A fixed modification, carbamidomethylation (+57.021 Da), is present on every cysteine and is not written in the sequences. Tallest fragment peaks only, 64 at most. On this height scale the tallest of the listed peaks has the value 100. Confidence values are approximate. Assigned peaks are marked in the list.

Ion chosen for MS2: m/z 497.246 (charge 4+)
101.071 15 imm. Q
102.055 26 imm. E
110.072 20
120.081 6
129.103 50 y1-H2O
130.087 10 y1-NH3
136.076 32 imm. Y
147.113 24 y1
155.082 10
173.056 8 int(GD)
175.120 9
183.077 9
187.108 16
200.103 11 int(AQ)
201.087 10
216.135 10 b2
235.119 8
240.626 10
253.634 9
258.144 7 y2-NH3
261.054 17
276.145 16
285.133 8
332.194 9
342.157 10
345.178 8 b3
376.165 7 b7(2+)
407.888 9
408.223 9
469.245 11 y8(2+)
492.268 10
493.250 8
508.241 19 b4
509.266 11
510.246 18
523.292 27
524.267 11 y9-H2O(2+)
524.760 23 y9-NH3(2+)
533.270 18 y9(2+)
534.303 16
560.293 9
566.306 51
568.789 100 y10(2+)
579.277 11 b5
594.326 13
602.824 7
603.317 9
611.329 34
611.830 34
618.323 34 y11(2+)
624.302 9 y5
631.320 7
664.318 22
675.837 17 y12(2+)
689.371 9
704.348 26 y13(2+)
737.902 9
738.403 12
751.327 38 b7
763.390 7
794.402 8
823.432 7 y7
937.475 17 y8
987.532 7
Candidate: SKEYAGDVAQNAKDYAQK 99%
Mods: none
Formula: C85H132N24O31
Monoisotopic mass: 1984.9490 Da
Intensity explained: 52%
Cleavages seen: 12 of 17
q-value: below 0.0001
Neutral mass: 1984.955 Da
Residues the ladder does not order: S1-K2, A12-K13, D14-Q17

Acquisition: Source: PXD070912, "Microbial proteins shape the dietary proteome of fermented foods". Sample conditions: material: tempeh; extract: SDS lysate, S-Trap tryptic peptides. Cleavage enzyme: trypsin. MS instrument: Orbitrap Exploris 480 | fragmentation: HCD.